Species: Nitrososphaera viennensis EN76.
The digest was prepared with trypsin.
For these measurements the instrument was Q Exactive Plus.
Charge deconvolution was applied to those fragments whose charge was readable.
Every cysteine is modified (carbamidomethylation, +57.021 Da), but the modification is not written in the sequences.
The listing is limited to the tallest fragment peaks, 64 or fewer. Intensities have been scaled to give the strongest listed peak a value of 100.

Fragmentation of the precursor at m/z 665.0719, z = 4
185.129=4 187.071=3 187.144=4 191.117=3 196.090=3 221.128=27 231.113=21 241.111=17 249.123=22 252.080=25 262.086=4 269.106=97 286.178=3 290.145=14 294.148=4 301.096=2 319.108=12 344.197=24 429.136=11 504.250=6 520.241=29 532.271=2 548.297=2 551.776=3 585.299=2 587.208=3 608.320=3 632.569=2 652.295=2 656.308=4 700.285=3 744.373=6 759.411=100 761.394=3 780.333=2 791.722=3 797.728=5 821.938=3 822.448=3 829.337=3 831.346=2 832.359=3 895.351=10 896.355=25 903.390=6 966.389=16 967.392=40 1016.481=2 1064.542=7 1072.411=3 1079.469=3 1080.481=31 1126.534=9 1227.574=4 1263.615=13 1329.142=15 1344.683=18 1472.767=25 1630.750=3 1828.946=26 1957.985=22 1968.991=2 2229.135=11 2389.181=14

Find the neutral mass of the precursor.
2656.258 Da, i.e. (m/z − 1.00728) × 4.

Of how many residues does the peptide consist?
The peptide is 23 residues long.

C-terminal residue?
R (arginine).

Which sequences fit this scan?
MHCTGLEGEGIKEIVEDARIEDR
Match confidence: 99%

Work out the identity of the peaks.
187.071 (int. EG), 241.111 (a2+), 262.086 (int. CT), 269.106 (b2+), 290.145 (y2+), 301.096 (int. CTG-H2O), 319.108 (int. CTG), 429.136 (b3+), 532.271 (y4+), 548.297 (y14+++), 551.776 (y9++), 587.208 (b5+), 608.320 (y10++), 700.285 (b6+), 759.411 (y6+), 821.938 (y14++), 829.337 (b7+), 1064.542 (y19++), 1072.411 (b10+), 1263.615 (y22++), 1329.142 (precursor++), 1344.683 (y11+), 1472.767 (y12+), 1828.946 (y16+), 1957.985 (y17+), 2229.135 (y20+), 2389.181 (y21+)